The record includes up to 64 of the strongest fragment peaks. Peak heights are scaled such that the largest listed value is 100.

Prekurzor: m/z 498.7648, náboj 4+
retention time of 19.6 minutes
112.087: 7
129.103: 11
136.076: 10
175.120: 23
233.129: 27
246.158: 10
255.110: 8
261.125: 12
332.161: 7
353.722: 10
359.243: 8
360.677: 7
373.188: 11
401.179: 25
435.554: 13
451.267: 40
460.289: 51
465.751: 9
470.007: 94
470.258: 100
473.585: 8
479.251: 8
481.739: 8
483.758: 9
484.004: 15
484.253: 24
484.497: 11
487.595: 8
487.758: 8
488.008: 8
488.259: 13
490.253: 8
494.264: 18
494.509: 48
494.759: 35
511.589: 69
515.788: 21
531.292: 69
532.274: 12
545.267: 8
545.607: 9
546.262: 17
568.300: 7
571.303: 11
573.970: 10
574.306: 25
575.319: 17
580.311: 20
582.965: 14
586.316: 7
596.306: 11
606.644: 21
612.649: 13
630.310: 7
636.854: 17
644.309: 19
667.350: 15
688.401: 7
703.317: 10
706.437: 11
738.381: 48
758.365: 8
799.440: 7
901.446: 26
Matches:
#1 DREYRLEEGRIDTLAR (prob. 0.99)
PTMs: none
Calculated mass: 1991.0185 Da
Bonds covered: 13 of 15
Protein: Uncharacterized protein (DVU_3117, Q726J0)
Protein positions: 78-93
Organism: Nitratidesulfovibrio vulgaris
Precursor neutral mass: 1991.030 Da
Order not fixed by the main ion series: Y4-R5, G9-R10
Identified fragments: imm. R-17 112.087, imm. Y 136.076, y1 175.120, y2 246.158, b2-17 255.110, y3 359.243, b5^2 360.677, a3 373.188, b3 401.179, b10^3 435.554, y8^2 451.267, y4 460.289, y15^4 470.007, y15^4 13C 470.258, b7^2 481.739, p-18^4 494.264, p-17^4 494.509, p-17^4 13C 494.759, b12^3 511.589, y9^2 515.788, y13^3 531.292, b13^3 545.267, b13^3 13C 545.607, b8^2 546.262, y10-18^2 571.303, y14^3 574.306, y5 575.319, y10^2 580.311, b14^3 582.965, b15^3 606.644, y11^2 636.854, b10-17^2 644.309, y6 688.401, b5-17 703.317, b12-17^2 758.365

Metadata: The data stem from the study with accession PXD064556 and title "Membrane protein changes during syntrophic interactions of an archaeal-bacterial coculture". The study covers Nitratidesulfovibrio vulgaris str. Hildenborough and Methanococcus maripaludis S2. Protein digestion was performed with trypsin. Instrument and fragmentation method: Orbitrap Exploris 480, HCD.